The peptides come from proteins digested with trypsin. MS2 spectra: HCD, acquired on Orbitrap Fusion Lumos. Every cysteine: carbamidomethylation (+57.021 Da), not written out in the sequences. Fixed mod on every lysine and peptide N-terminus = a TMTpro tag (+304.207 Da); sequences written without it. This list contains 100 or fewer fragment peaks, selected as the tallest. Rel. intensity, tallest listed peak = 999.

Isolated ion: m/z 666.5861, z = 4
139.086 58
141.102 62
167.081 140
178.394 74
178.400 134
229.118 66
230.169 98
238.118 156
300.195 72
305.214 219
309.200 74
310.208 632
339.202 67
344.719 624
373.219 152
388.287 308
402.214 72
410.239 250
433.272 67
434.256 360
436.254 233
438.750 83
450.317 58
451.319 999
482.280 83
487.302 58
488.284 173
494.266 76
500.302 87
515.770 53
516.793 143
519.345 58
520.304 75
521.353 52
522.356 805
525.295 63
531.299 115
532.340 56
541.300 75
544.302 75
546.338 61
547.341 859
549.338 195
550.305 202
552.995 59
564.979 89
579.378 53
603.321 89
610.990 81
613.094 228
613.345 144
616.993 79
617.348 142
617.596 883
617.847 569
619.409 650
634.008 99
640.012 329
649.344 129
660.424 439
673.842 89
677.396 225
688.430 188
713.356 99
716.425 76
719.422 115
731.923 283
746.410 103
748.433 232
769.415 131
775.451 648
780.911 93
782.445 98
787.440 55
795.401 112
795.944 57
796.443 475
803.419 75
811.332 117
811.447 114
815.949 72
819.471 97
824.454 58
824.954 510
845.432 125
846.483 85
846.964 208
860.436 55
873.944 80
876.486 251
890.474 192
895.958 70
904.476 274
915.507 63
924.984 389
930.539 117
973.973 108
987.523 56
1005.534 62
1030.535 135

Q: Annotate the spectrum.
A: 451.319 -> y1, 522.356 -> y2, 619.409 -> y3, 310.208 -> y3^2, 434.256 -> b1, 547.341 -> b2, 660.424 -> b3, 775.451 -> b4, 846.483 -> b5, 780.911 -> b8^2, 845.432 -> b9^2, 873.944 -> b10^2, 688.430 -> y4-H3PO4, 344.719 -> y4-H3PO4^2, 819.471 -> y5-H3PO4, 410.239 -> y5-H3PO4^2, 876.486 -> y6-H3PO4, 438.750 -> y6-H3PO4^2, 1005.534 -> y7-H3PO4, 719.422 -> y8-H3PO4^2, 860.436 -> y10-H3PO4^2, 895.958 -> y11-H3PO4^2, 915.507 -> b6-H3PO4, 1030.535 -> b7-H3PO4, 731.923 -> b8-H3PO4^2, 796.443 -> b9-H3PO4^2, 824.954 -> b10-H3PO4^2, 890.474 -> b11-H3PO4^2, 973.973 -> b12-H3PO4^2, 519.345 -> a2, 229.118 -> internal ID, 305.214 -> tag ion

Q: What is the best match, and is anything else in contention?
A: EIIDAS(ph)DKEGMS(ph)PAK (firm)